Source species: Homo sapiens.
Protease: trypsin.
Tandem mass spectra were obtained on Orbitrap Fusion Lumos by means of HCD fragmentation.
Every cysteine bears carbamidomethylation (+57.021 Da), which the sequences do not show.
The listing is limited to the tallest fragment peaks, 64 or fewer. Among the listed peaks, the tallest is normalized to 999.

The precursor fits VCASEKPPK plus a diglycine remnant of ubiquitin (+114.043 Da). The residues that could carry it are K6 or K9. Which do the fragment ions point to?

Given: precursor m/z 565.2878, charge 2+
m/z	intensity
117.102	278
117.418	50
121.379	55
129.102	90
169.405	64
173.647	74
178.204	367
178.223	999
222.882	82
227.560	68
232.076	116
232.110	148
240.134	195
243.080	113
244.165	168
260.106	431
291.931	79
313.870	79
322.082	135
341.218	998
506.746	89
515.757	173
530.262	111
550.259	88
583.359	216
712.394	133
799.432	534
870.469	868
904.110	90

Compatible with y2+ at 244.165 and y3+ at 341.218: K6. Not compatible: K9. The modification is placed on K6, which gives VCASEK(+114.04)PPK.

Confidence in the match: 99%
Identified fragments: y3+ = 341.218 | y7+ = 870.469 | y6+ = 799.432 | b2+ = 260.106 | y4+ = 583.359 | y8++ = 515.757 | y2+ = 244.165 | a2+ = 232.110 | y5+ = 712.394 | internal CA = 232.076 | internal ASEK(+114.04) = 530.262 | y1-H2O+ = 129.102 | y8-H2O++ = 506.746